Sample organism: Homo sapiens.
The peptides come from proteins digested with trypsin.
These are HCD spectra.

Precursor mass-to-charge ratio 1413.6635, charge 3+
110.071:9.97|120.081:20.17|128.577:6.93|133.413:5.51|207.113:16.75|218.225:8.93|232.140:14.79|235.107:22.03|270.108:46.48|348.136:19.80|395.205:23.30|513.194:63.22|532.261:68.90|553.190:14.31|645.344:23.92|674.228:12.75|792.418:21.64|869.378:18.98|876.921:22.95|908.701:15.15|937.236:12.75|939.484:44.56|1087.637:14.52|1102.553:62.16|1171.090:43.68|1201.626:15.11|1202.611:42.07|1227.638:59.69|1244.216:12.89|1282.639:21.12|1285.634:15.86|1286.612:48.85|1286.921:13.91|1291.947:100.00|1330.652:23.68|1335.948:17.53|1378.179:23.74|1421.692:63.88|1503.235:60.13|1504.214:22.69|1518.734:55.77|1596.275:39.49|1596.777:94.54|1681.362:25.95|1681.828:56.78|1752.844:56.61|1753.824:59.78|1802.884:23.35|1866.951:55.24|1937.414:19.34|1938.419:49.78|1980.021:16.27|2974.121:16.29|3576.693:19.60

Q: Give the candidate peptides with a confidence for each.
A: FSMPGDNEGLWYSWDLGPAHIISFSTEVYFFLHYGR
Posterior probability: 99%
Other candidates: none close

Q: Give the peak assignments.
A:
m/z 1291.947: y33^3+
m/z 1596.777: y26^2+ isotope
m/z 532.261: y4
m/z 1421.692: y24^2+
m/z 513.194: PGDNE internal
m/z 1102.553: y8
m/z 1503.235: y25^2+
m/z 1227.638: y21^2+
m/z 1752.844: y14
m/z 1518.734: y12
m/z 270.108: PGD internal
m/z 939.484: y7
m/z 1171.090: y20^2+
m/z 1596.275: y26^2+
m/z 645.344: y5
m/z 1378.179: y23^2+
m/z 1330.652: y10
m/z 1802.884: y30^2+
m/z 395.205: y3
m/z 876.921: y14^2+
m/z 235.107: b2
m/z 792.418: y6
m/z 120.081: imm. F
m/z 348.136: b3-H2O
m/z 1937.414: y33^2+
m/z 207.113: a2
m/z 1201.626: y9
m/z 232.140: y2
m/z 110.071: imm. H